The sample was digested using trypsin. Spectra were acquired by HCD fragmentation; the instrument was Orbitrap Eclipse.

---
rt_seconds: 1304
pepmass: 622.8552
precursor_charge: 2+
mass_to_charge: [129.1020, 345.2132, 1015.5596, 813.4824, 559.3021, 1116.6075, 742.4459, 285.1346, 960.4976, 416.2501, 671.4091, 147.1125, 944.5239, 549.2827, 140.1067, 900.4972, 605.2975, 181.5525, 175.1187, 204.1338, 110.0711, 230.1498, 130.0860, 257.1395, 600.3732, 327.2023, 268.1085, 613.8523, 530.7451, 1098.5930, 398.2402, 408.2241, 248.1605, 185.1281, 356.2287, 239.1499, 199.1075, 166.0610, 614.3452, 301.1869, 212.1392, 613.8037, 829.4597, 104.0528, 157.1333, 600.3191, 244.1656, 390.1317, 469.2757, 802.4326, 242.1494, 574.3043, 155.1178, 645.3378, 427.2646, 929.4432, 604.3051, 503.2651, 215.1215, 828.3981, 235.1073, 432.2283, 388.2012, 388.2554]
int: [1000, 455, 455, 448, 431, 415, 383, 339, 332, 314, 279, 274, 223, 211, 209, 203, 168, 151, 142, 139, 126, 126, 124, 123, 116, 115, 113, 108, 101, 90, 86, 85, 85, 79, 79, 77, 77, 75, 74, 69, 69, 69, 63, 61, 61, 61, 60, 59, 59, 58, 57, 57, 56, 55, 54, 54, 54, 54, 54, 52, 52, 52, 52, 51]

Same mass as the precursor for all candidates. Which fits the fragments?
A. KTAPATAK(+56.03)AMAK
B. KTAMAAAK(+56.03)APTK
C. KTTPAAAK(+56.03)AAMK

KTAMAAAK(+56.03)APTK, option B. b and y ions matched to peaks: 9 for A, 20 for B and 5 for C.

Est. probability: 90%
Explained peaks: {"immonium M": 104.0528, "y(1)-H2O": 129.1020, "y(1)-NH3": 130.0860, "y(1)": 147.1125, "internal PT": 199.1075, "b(2)-H2O": 212.1392, "b(2)": 230.1498, "y(2)": 248.1605, "b(3)": 301.1869, "y(3)-H2O": 327.2023, "y(3)": 345.2132, "y(4)-H2O": 398.2402, "y(4)": 416.2501, "b(4)": 432.2283, "b(5)": 503.2651, "b(6)": 574.3043, "y(5)": 600.3732, "parent-H2O 2+": 613.8523, "parent-NH3 2+": 614.3452, "b(7)": 645.3378, "y(6)": 671.4091, "y(7)": 742.4459, "y(8)": 813.4824, "b(8)": 829.4597, "b(9)": 900.4972, "y(9)": 944.5239, "y(10)": 1015.5596, "b(11)": 1098.5930, "y(11)": 1116.6075}